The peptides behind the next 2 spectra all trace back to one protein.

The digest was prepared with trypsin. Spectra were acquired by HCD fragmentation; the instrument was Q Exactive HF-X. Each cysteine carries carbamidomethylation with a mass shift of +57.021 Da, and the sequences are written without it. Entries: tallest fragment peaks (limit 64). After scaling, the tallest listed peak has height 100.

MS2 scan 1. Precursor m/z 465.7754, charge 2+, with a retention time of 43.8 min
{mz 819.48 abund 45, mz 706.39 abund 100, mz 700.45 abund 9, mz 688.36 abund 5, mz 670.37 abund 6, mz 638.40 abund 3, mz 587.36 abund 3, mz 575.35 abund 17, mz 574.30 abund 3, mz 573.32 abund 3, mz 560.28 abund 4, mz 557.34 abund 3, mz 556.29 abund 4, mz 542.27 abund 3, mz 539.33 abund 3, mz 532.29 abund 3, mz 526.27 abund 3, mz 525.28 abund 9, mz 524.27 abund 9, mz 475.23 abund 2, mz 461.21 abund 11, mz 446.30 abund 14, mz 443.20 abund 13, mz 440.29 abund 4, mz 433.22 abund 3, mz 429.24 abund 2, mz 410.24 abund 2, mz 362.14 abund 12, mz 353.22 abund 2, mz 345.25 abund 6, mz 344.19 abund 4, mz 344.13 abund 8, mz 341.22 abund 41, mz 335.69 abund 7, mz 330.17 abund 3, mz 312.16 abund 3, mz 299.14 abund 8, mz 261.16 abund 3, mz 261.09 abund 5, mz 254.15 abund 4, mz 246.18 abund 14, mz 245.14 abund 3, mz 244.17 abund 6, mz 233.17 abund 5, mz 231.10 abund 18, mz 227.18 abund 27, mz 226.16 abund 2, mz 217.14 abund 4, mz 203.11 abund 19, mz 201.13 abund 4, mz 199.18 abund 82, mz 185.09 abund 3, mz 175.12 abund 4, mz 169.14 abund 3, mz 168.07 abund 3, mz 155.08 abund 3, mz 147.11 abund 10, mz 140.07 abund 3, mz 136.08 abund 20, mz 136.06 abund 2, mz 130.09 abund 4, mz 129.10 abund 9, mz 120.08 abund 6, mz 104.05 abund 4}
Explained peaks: y3+ (341.22); a2+ (203.11); b2+ (231.10); y1+ (147.11); y1-H2O+ (129.10); y6+ (700.45); y2+ (244.17); imm(F) (120.08); y1-NH3+ (130.09); y4+ (440.29); b3+ (344.19); y5+ (587.36); y2-H2O+ (226.16)
Best hit: TELFVPPK
Posterior probability: 0.99
Alternative assignments: none in contention

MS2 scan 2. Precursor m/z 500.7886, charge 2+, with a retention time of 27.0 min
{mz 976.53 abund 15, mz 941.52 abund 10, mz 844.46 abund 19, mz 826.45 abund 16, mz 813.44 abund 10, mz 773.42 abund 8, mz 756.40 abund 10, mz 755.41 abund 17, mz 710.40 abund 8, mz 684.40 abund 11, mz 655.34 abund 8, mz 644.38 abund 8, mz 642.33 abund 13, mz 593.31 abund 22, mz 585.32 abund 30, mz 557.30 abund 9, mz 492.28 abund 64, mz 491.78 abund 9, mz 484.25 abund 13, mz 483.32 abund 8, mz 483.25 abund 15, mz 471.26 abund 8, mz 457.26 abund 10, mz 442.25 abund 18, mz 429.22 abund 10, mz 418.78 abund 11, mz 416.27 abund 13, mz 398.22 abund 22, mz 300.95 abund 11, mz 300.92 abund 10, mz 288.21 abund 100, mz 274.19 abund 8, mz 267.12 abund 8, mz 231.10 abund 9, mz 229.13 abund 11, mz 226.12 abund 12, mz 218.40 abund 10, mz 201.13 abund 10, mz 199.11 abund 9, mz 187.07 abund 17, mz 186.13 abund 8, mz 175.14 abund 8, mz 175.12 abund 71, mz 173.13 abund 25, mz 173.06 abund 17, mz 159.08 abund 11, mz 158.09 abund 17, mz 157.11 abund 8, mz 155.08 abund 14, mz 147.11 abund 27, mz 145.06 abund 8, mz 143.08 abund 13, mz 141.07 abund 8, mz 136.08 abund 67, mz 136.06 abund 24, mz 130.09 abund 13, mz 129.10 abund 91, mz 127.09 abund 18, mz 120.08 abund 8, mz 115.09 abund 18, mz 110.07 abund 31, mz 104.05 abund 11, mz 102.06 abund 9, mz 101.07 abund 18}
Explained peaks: y1+ (175.12); prec-NH3++ (492.28); y8+ (844.46); b7+ (755.41); y1-NH3+ (158.09); b8+ (826.45); b6+ (642.33); y4+ (416.27); y2-NH3+ (229.13); y7-NH3+ (756.40); imm(E) (102.06); prec-H2O++ (491.78); y1-H2O+ (157.11); y6+ (644.38); y7+ (773.42)
Best hit: RAEVEGIAR
Posterior probability: 0.99
Alternative assignments: none in contention

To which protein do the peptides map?
ATP-dependent helicase/deoxyribonuclease subunit B (addB, A0A2X0QQK9, Brochothrix thermosphacta).

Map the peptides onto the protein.
RAEVEGIAR (313-321), TELFVPPK (401-408).

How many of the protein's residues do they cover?
Of 1160 residues, they cover 17 (1%).